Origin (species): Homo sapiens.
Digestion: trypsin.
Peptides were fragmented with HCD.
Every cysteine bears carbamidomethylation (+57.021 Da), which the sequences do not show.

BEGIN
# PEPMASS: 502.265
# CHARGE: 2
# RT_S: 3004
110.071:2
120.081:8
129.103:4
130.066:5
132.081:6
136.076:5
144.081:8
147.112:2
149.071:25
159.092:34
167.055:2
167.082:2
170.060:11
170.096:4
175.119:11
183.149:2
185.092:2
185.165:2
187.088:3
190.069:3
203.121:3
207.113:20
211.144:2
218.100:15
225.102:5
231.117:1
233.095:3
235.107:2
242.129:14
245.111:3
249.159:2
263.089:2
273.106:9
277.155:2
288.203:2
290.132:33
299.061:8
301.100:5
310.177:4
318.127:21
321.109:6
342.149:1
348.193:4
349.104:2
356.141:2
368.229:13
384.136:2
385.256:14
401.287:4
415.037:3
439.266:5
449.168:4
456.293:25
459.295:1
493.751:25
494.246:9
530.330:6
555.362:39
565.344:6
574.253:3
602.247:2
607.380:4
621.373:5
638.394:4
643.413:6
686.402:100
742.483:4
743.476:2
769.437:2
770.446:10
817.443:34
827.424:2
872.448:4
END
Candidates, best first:
1. WMMVAPLR: very strong, 99%
Molecular formula: C46H74N12O9S2; Cleavages seen: 7 of 7; Protein match: Kelch-like protein 25 (KLHL25, Q9H0H3); Residues: 424-431; Taxon: Homo sapiens; Neutral mass: 1002.515 Da; Residues the ladder does not order: none
Labelled peaks: [(175.12, "y1"), (288.20, "y2"), (385.26, "y3"), (456.29, "y4"), (555.36, "y5"), (686.40, "y6"), (817.44, "y7"), (318.13, "b2"), (449.17, "b3"), (368.23, "y3-NH3"), (439.27, "y4-NH3"), (290.13, "a2"), (493.75, "prec-NH3²⁺"), (183.15, "int(PL-CO)"), (203.12, "int(MV-CO)"), (211.14, "int(PL)"), (231.12, "int(MV)"), (263.09, "int(MM)"), (159.09, "imm(W)")]